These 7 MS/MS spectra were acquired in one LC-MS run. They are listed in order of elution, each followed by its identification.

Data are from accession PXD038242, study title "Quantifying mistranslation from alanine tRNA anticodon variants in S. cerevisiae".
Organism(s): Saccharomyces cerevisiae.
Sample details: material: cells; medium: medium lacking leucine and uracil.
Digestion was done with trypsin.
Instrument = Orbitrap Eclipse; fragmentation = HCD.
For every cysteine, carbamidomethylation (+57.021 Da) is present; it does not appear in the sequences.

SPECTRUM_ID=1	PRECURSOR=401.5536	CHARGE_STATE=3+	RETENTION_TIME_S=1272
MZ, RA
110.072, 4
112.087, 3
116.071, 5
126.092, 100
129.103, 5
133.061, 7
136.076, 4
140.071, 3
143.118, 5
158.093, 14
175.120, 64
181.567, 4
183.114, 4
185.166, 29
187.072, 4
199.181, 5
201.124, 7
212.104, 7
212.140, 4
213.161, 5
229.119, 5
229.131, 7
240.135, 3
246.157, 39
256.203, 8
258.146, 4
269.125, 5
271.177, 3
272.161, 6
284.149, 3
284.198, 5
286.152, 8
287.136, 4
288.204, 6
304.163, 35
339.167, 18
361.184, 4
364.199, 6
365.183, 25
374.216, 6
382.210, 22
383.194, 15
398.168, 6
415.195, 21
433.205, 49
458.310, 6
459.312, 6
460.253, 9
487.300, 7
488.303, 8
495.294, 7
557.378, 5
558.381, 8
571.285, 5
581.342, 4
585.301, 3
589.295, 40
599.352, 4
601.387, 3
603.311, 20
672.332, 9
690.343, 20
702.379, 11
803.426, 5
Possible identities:
#1 QTK(+42.01)LSK(+42.01)EER | 90%
Monoisotopic mass: 1201.6303 Da; From protein: Large ribosomal subunit protein uL18 (RPL5, P26321); Protein's organism: Saccharomyces cerevisiae
Ions assigned:
112.087: R-NH3 immonium
126.092: K(ac)-NH3 immonium
143.118: K(ac) immonium
158.093: y_1-NH3
175.120: y_1
212.104: b_2-H2O
286.152: y_2-H2O
287.136: y_2-NH3
304.163: y_2
382.210: b_3-H2O
383.194: b_3-NH3
415.195: y_3-H2O
433.205: y_3
495.294: b_4-H2O
585.301: y_4-H2O
603.311: y_4
672.332: y_5-H2O
690.343: y_5
803.426: y_6

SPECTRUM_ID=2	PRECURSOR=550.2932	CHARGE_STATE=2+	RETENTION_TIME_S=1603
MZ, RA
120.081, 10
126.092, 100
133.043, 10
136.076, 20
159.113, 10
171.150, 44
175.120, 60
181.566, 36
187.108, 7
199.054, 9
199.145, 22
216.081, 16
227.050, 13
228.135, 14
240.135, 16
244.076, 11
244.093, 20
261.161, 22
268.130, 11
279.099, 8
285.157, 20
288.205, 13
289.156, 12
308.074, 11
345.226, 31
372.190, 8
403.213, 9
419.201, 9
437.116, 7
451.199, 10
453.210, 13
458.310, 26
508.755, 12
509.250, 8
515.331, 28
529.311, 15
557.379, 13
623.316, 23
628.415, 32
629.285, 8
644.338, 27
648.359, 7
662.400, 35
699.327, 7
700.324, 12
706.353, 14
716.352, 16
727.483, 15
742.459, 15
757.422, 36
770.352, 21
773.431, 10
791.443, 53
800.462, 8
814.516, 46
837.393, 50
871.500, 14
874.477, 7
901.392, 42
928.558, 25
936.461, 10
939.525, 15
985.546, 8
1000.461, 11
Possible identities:
#1 GGEVLDSK(+42.01)PR | 90%
Monoisotopic mass: 1098.5669 Da; From protein: DNA-binding protein RAP1 (RAP1, P11938); Protein's organism: Saccharomyces cerevisiae
Ions assigned:
126.092: K(ac)-NH3 immonium
175.120: y_1
244.093: b_3
529.311: y_4
644.338: y_5
757.422: y_6

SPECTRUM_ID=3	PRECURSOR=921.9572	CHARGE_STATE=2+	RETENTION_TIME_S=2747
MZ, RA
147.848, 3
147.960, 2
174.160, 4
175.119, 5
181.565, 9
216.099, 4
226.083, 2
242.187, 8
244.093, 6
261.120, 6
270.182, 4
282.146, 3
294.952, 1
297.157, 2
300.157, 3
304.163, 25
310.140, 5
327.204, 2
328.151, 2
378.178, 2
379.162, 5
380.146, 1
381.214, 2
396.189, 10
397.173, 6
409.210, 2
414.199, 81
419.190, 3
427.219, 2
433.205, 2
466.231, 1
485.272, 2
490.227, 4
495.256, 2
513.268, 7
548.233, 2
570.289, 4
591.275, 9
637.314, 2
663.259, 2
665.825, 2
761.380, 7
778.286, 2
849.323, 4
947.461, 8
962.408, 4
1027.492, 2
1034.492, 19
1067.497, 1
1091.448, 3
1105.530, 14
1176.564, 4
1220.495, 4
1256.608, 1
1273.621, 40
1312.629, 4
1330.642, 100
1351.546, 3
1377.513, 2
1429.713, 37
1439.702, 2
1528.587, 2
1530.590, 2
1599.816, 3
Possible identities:
#1 NEK(+42.01)VGPAASWK(+42.01)TADER | 90%
Monoisotopic mass: 1841.8908 Da; From protein: Phosphatidylinositol-3-phosphatase SAC1 (SAC1, P32368); Protein's organism: Saccharomyces cerevisiae
Ions assigned:
175.119: y_1
216.099: a_2
226.083: b_2-H2O
242.187: K(+42.01)V-CO internal
244.093: b_2
270.182: K(+42.01)V internal
282.146: EK(+42.01)-H2O internal
297.157: GPAA internal
300.157: EK(+42.01) internal
304.163: y_2
327.204: K(+42.01)VG internal
396.189: b_3-H2O
397.173: b_3-NH3
414.199: b_3
419.190: y_3
485.272: a_4
490.227: y_4
495.256: b_4-H2O
513.268: b_4
570.289: b_5
591.275: y_5
637.314: y_11++
665.825: y_12++
761.380: y_6
947.461: y_7
1034.492: y_8
1105.530: y_9
1176.564: y_10
1273.621: y_11
1312.629: y_12-H2O
1330.642: y_12
1429.713: y_13
1599.816: y_14

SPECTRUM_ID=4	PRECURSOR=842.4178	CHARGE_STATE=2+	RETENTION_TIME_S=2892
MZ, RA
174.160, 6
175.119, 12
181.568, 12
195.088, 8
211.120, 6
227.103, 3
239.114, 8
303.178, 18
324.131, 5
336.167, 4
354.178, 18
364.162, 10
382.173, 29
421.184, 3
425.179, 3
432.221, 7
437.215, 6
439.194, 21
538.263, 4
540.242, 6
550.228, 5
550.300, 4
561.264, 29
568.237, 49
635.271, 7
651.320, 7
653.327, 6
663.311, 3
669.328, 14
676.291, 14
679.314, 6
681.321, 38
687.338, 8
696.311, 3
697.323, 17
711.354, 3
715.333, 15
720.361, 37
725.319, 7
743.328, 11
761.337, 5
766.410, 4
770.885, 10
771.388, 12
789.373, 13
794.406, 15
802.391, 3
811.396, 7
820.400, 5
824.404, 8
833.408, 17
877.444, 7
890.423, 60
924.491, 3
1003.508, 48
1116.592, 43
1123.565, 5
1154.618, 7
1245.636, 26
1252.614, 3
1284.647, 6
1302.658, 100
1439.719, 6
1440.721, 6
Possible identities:
#1 (+42.01)-TTHGELITLDEEQR | 90%
Monoisotopic mass: 1682.8111 Da; From protein: Alpha-1,3-mannosyltransferase MNN1 (MNN1, P39106); Protein's organism: Saccharomyces cerevisiae
Ions assigned:
175.119: y_1
195.088: HG internal
211.120: TH-CO internal
227.103: b_2-H2O
239.114: TH internal
303.178: y_2
324.131: HGE internal
354.178: a_3
364.162: b_3-H2O
382.173: b_3
421.184: b_4-H2O
425.179: THGE internal
432.221: y_3
437.215: HGEL internal
439.194: b_4
540.242: a_5
550.228: b_5-H2O
561.264: y_4
568.237: b_5
653.327: a_6
663.311: b_6-H2O
676.291: y_5
681.321: b_6
711.354: y_12-H2O++
720.361: y_12++
766.410: a_7
770.885: y_13++
771.388: y_13++ M+1
789.373: y_6
794.406: b_7
833.408: parent-H2O++
877.444: b_8-H2O
890.423: y_7
1003.508: y_8
1116.592: y_9
1123.565: b_10
1245.636: y_10
1252.614: b_11
1284.647: y_11-H2O
1302.658: y_11
1439.719: y_12
1440.721: y_12 M+1

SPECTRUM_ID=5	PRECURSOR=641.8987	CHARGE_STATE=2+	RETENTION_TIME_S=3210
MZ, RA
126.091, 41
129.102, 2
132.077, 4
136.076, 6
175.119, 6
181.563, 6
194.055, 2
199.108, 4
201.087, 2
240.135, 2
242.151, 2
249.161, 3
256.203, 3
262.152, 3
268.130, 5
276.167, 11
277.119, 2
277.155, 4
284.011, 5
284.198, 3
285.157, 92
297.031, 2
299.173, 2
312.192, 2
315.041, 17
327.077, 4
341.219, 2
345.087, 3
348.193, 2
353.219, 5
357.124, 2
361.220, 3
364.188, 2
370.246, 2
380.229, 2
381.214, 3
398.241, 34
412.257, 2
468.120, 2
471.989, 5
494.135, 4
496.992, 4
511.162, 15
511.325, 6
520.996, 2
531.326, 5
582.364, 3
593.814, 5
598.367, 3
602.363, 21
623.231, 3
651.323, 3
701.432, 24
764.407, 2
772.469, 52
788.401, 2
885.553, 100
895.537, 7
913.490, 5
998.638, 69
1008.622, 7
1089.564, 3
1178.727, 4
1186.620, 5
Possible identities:
#1 NK(+42.01)ILAVAK(+42.01)VSR | 90%
Monoisotopic mass: 1281.7769 Da; From protein: Serine/threonine-protein phosphatase 2B catalytic subunit A2 (CMP2, P14747); Protein's organism: Saccharomyces cerevisiae
Ions assigned:
126.091: K(ac)-NH3 immonium
175.119: y_1
242.151: AK(+42.01) internal
256.203: K(+42.01)I-CO internal
262.152: y_2
268.130: b_2-NH3
284.198: K(+42.01)I internal
285.157: b_2
341.219: b_6++
361.220: y_3
370.246: a_3
380.229: b_3-H2O
381.214: b_3-NH3
398.241: b_3
412.257: AVAK(+42.01) internal
511.325: b_4
531.326: y_4
582.364: b_5
602.363: y_5
701.432: y_6
772.469: y_7
885.553: y_8
998.638: y_9

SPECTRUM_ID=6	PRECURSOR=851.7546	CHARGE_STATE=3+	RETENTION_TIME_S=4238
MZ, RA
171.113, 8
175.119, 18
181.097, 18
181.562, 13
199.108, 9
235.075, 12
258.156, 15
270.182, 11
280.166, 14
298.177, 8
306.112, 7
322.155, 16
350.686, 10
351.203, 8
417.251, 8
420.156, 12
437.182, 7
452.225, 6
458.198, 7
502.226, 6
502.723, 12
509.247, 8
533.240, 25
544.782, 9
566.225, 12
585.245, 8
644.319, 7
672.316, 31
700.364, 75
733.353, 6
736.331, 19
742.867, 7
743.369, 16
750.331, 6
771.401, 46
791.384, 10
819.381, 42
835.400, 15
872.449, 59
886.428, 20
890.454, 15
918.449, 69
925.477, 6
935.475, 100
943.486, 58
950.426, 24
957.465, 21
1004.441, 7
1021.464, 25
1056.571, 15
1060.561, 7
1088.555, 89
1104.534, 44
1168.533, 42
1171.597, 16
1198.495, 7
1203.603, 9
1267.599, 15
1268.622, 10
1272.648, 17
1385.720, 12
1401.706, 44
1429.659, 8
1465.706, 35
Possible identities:
#1 HGSK(+42.01)GYFVK(+42.01)PTVFADVK(+42.01)EDM(+15.99)R | 90%
Monoisotopic mass: 2552.2370 Da; From protein: Aldehyde dehydrogenase 5, mitochondrial (ALD5, P40047); Protein's organism: Saccharomyces cerevisiae
Ions assigned:
171.113: PT-CO internal
175.119: y_1
181.097: PT-H2O internal
199.108: PT internal
258.156: y_2-CH4SO
270.182: VK(+42.01) internal
280.166: PTV-H2O internal
298.177: PTV internal
322.155: y_2
417.251: FVK(+42.01) internal
420.156: y_3-NH3
437.182: y_3
452.225: b_4
502.226: y_8-H2O++
502.723: y_8-NH3++
509.247: b_5
544.782: b_9++
566.225: y_4
644.319: a_6
672.316: b_6
733.353: y_12++
736.331: y_5
771.401: y_6-CH4SO
791.384: a_7
819.381: b_7
835.400: y_6
886.428: y_7-CH4SO
890.454: a_8
918.449: b_8
950.426: y_7
957.465: y_8-CH4SO
1004.441: y_8-NH3
1021.464: y_8
1060.561: a_9
1088.555: b_9
1104.534: y_9-CH4SO
1168.533: y_9
1203.603: y_10-CH4SO
1267.599: y_10
1385.720: b_12
1401.706: y_12-CH4SO
1465.706: y_12

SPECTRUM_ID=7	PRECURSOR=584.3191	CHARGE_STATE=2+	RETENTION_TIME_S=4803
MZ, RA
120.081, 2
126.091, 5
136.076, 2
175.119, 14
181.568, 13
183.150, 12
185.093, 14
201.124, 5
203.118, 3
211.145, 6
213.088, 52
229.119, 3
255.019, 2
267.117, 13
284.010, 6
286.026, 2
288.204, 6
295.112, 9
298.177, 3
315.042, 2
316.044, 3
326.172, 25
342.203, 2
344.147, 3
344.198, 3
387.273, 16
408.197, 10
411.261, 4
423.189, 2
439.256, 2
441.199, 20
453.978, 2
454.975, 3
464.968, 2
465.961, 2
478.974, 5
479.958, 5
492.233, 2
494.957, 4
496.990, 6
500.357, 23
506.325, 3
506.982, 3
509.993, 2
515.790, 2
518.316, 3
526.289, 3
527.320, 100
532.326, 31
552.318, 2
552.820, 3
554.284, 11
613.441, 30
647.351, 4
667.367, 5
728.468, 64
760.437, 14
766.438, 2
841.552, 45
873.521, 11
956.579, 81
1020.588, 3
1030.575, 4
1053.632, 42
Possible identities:
#1 M(+15.99)FILDPIFR | 85%
Monoisotopic mass: 1166.6158 Da; From protein: Elongation factor 2 (EFT1, P32324); Protein's organism: Saccharomyces cerevisiae
Ions assigned:
120.081: F immonium
175.119: y_1
267.117: a_2
295.112: b_2
344.198: b_3-CH4SO
408.197: b_3
532.326: y_4
552.318: parent-CH4SO++
552.820: parent-CH4SO++ M+1
647.351: y_5
760.437: y_6
873.521: y_7
1020.588: y_8